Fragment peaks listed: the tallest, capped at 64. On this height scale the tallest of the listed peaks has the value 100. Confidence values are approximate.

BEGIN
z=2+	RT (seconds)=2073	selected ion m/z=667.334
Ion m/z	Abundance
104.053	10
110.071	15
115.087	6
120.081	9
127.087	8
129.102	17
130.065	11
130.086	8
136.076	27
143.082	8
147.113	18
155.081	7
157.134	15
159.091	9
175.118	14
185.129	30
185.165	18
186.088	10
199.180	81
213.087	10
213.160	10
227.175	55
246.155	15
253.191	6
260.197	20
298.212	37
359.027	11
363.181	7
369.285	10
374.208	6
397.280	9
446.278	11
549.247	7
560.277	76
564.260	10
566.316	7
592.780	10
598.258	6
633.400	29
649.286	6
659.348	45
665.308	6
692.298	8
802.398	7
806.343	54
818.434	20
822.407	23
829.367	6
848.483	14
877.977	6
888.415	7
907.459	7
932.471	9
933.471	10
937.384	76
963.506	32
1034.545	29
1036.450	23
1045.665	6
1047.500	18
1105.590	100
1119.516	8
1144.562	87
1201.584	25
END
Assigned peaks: 175.12 y1+, 363.18 y3+, 549.25 y5+, 806.34 y8+, 937.38 y9+, 1036.45 y10+, 185.13 b2+, 298.21 b3+, 397.28 b4+, 157.13 a2+, 369.29 a4+, 104.05 Imm-M
Call: LALVMGAEGEGMR (firm)
PTMs: none
Intensity explained: 22%
Cleavages seen: 7 of 12
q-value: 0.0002
Measured neutral mass: 1332.653 Da
Likely co-fragmented peptide: MGPDNGSEVWLK (2+), giving 147.11 y1+, 260.20 y2+, 446.28 y3+, 818.43 y7+, 1144.56 y10+, 1201.58 y11+

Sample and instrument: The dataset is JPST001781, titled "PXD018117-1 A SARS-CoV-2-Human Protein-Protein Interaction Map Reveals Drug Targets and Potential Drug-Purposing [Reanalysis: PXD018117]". The digesting enzyme was trypsin. MS instrument: Q Exactive Plus.